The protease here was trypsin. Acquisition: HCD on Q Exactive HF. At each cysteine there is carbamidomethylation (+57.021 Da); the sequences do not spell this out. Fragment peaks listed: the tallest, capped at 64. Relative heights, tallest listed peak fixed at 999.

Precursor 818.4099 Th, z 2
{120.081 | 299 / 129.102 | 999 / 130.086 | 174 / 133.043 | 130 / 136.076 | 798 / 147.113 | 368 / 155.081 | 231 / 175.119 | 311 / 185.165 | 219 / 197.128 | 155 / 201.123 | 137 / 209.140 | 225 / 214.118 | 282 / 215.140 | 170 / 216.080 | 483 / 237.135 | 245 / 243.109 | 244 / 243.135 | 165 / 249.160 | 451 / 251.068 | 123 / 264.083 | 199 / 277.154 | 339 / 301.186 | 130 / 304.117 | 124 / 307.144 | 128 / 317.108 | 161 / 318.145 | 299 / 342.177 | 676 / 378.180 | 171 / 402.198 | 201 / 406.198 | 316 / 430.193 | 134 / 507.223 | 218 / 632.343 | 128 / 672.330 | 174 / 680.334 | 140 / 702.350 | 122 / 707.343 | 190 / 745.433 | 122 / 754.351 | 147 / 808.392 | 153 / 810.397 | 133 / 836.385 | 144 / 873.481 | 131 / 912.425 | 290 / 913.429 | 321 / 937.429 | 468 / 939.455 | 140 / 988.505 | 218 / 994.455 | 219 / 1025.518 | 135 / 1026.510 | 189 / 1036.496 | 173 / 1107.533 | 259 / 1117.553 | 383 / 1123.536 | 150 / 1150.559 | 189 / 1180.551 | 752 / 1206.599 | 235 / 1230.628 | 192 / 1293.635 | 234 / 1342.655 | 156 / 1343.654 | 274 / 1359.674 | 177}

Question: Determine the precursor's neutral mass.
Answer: Subtract 1.00728 from the m/z and multiply the result by 2: 1634.805 Da.

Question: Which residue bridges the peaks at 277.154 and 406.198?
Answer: Gap 129.044: glutamate (E), residue mass 129.043.

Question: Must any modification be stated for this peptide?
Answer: No, nothing to report.

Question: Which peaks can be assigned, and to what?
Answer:
mz,ion
175.12,y1 +R
632.34,y5
745.43,y6 +I
873.48,y7 +Q
988.51,y8 +D
1117.55,y9 +E
1230.63,y10 +I
1359.67,y11 +E
680.33,y11^2
277.15,b2 +YL
406.20,b3 +E
1342.66,y11-17
249.16,a2
136.08,immonium Y

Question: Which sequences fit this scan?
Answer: YLEIEDQIEAEKR, 0.90
Likely interfering peptide: VNQIGSVTESIEACK, 2+, precursor 817.91. Ions: y1 147.11, b2 214.12, y2 307.14, b3 342.18, y3 378.18, y4 507.22, y6 707.34, y7 836.39, y8 937.43, y9 1036.50, y10 1123.54, y11 1180.55, y12 1293.64